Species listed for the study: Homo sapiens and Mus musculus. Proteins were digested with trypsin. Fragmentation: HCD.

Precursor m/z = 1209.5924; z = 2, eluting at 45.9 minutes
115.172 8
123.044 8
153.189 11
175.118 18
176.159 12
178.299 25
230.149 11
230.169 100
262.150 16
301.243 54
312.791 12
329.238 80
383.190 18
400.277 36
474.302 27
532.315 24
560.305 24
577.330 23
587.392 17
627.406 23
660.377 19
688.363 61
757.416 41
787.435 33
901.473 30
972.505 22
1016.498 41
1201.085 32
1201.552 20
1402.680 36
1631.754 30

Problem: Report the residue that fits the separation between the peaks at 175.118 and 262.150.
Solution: With a residue mass of 87.032, serine (S) matches the gap of 87.032.

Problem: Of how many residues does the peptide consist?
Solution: Length: 21 residues.

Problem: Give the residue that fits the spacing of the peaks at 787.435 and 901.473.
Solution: A residue mass of 114.043, that of asparagine (N), matches the observed gap of 114.038.

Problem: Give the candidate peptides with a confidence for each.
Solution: (tmt)-VAC(cam)QVNDNTNTAGSPGEVLSR
Confidence in the match: confident, 99%

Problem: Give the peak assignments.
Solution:
175.118 y1
262.150 y2
474.302 y4
757.416 y7
972.505 y10
1402.680 y14
1631.754 y16
329.238 b1
400.277 b2
560.305 b3
688.363 b4
787.435 b5
901.473 b6
1016.498 b7
301.243 a1
532.315 a3
1201.085 p-NH3^2
383.190 int PGEV
230.169 whole tag

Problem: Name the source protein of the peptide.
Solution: Transformation/transcription domain-associated protein (TRRAP, Q9Y4A5, Homo sapiens), residues 2104 to 2124 (shared; other genes: 1).